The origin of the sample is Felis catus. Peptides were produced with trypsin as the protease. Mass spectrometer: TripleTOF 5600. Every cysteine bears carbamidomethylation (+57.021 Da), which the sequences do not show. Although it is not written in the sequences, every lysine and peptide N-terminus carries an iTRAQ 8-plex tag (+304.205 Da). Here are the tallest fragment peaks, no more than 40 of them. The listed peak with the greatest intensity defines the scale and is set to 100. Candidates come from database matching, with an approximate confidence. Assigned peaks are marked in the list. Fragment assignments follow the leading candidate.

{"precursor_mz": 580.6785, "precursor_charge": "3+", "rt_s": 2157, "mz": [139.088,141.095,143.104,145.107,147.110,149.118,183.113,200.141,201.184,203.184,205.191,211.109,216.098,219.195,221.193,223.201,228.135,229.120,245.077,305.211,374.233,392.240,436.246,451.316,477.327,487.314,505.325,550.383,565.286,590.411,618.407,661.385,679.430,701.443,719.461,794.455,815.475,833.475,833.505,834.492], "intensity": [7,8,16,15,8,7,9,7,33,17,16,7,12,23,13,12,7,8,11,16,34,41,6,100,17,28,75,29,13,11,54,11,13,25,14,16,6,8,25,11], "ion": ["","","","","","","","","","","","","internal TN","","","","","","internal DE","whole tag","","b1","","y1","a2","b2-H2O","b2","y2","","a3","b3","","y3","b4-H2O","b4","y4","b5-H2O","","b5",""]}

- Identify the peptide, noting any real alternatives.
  {"SLLTNLDEVK": "99%"}

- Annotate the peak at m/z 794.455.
  The ion observed at m/z 794.455 is y4. It represents the last 4 residues (DEVK), charge 1+.